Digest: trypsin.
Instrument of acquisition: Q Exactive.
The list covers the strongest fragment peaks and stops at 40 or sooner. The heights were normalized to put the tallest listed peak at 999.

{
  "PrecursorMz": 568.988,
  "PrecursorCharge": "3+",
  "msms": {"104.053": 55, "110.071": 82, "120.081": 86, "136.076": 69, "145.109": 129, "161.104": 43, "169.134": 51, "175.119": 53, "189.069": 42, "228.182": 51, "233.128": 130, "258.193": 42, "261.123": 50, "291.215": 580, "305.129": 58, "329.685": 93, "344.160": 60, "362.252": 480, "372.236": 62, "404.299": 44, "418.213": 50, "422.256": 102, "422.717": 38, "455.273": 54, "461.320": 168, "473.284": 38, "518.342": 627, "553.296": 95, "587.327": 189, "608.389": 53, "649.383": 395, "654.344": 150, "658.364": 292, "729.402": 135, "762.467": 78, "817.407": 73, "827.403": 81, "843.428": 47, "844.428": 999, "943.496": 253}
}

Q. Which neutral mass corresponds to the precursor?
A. Multiplying (m/z − 1.00728) by 3 gives a neutral mass of 1703.942 Da.

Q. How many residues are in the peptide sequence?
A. It contains 14 residues.

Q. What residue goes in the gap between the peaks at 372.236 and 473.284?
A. A gap of 101.048 fits threonine (T), residue mass 101.048.

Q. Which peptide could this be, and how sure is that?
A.
1. (itraq4)-INTNAADVIMGVAK(itraq4) (confidence 99%)

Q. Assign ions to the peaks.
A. 104.053: imm M, 145.109: intact tag, 189.069: internal MG, 258.193: b1, 291.215: y1, 362.252: y2, 372.236: b2, 455.273: b3-H2O, 461.320: y3, 473.284: b3, 518.342: y4, 587.327: b4, 649.383: y5, 658.364: b5, 729.402: b6, 762.467: y6, 827.403: b7-NH3, 844.428: b7, 943.496: b8

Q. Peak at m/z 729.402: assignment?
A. The ion b6 accounts for m/z 729.402: the first 6 residues (INTNAA), charge 1+.

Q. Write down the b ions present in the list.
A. b1, b2, b3, b4, b5, b6, b7 and b8.

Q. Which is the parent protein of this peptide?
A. Enkurin (Enkur, Q6SP97), residues 106 to 119.